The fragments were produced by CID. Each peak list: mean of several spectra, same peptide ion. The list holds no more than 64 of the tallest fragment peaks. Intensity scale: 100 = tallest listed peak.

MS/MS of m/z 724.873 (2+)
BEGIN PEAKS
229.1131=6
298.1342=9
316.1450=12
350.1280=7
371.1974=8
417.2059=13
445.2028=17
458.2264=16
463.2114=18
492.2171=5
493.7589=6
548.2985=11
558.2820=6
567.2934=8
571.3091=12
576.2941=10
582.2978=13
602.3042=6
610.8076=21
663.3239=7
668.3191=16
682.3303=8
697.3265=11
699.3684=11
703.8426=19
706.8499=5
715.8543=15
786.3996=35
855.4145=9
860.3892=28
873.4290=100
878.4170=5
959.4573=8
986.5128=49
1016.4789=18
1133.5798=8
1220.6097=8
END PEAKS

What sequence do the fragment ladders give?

In neutral form, the 2+ precursor at m/z 724.873 has a mass of 1447.731 Da.

The y ladder begins at 19.018 (water plus a proton) and is read from the C-terminus:
y 371.1974: +352.1796 = residues left unassigned
y 458.2264: +87.0290 = S
y 571.3091: +113.0827 = L/I
y 699.3684: +128.0593 = Q
y 786.3996: +87.0312 = S
y 873.4290: +87.0294 = S
y 986.5128: +113.0838 = L/I
y 1133.5798: +147.0670 = F
y 1220.6097: +87.0299 = S
Between the last y ion and the whole peptide (MH+): 228.13 = a gap that could be D + L/I, or E + V

Start at 1.007 (a proton) and follow the b series from the N-terminus:
b2 229.1131: +228.1058 = a gap that could be D + L/I, or E + V, or M + P, or N + N
b3 316.1450: +87.0319 = S
b4 463.2114: +147.0664 = F
b5 576.2941: +113.0827 = L/I
b6 663.3239: +87.0298 = S
b8 878.4170: +215.0931 = a gap that could be N + T, or Q + S

So far the sequence reads [228.1058]SFLSSQLS[352.1796], with masses in place of the unread parts. L stands for leucine or isoleucine, which have the same mass.

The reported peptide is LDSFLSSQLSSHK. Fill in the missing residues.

LD weighs 228.111, for the gap of 228.1058.
SHK weighs 352.186, for the gap of 352.1796.
The whole peptide comes to 1447.731 Da, against 1447.731 measured.

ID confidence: near certain, 99%
Matched peaks: 873.4290 y8; 986.5128 y9; 786.3996 y7; 610.8076 y11++; 463.2114 b4; 445.2028 b4-H2O; 458.2264 y4; 668.3191 y12++; 715.8543 precursor-H2O++; 316.1450 b3; 571.3091 y5; 699.3684 y6; 548.2985 a5; 576.2941 b5; 855.4145 y8-H2O; 298.1342 b3-H2O; 567.2934 y10++; 1220.6097 y11; 371.1974 y3; 1133.5798 y10; 663.3239 b6; 350.1280 internal DSF; 229.1131 b2; 558.2820 b5-H2O; 493.7589 y9++; 878.4170 b8